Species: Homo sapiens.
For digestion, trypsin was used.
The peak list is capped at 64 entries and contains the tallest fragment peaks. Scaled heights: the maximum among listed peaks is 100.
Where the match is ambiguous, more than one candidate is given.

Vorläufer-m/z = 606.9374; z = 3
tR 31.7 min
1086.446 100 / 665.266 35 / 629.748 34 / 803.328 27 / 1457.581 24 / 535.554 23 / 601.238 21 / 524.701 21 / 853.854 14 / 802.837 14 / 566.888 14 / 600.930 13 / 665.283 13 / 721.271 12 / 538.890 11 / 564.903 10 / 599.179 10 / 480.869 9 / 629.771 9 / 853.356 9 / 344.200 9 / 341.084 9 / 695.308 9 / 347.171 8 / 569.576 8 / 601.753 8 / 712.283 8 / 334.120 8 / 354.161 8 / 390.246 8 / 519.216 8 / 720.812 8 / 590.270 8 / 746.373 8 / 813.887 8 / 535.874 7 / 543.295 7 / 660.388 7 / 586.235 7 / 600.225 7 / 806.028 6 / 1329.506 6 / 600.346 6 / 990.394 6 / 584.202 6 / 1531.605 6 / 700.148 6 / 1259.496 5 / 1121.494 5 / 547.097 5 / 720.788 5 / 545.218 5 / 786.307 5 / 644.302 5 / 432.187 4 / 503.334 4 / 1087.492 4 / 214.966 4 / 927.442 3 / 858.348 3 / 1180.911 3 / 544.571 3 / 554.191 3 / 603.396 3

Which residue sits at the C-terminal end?
That is arginine (R).

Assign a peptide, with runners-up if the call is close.
LTFQAGDPY[Phospho]Y[Phospho]ISKR
Confidence in the match: confident, 99%
Alternative assignments: none in contention

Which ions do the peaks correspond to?
y3+ at 390.246, y4+ at 503.334, y5+ at 746.373, y7+ at 1086.446, y8++ at 601.238, y9++ at 629.748, y10+ at 1329.506, y10++ at 665.266, y11+ at 1457.581, y12++ at 802.837, y12+++ at 535.554, y13++ at 853.356, y11-NH3++ at 720.788, b3-H2O+ at 344.200, b5-H2O+ at 543.295, precursor-H2O+++ at 600.930, internal-FQA at 347.171, y13++ isotope at 853.854